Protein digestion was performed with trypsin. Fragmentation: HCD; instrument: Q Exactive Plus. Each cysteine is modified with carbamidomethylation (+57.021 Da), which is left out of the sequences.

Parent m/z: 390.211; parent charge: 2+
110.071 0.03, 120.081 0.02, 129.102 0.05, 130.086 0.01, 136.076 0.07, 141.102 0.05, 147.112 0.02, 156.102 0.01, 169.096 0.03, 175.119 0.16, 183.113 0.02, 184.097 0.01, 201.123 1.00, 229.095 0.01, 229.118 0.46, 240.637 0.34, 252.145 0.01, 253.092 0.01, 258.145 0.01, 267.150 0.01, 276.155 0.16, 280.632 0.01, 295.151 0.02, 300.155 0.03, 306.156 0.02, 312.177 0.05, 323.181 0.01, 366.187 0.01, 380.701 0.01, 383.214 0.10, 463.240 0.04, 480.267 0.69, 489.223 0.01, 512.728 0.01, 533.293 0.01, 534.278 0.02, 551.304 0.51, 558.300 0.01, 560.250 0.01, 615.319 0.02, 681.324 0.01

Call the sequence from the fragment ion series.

Precursor: m/z 390.211; charge: 2+; neutral mass: 778.407 Da.

With water plus a proton (19.018) as the starting point, the y ladder from the C-terminus reads:
y1 175.119: +156.101 = R
y2 312.177: +137.058 = H
y3 383.214: +71.037 = A
y4 480.267: +97.053 = P
y5 551.304: +71.037 = A
Subtracting the last y ion from MH+: 228.11 = perhaps D + L/I, or E + V, or M + P (order unknown)

b ions, from the N-terminus, starting at a proton (1.007):
b2 229.118: +228.111 = perhaps D + L/I, or E + V, or M + P (order unknown)
b3 300.155: +71.037 = A

Partial sequence: {228.111}APAHR.

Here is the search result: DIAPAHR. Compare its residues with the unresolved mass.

The gap of 228.111 is DI, calculated 228.111.
Peptide mass: 778.409 Da (calculated).

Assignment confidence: 99%
Annotation: y1 = 175.119, y2 = 312.177, y3 = 383.214, y4 = 480.267, y4^2 = 240.637, y5 = 551.304, y5^2 = 276.155, b2 = 229.118, b3 = 300.155, y2-17 = 295.151, y3-17 = 366.187, y4-17 = 463.240, y5-17 = 534.278, a2 = 201.123, int. AP-28 = 141.102, int. AP = 169.096, int. PAH = 306.156, immonium H = 110.071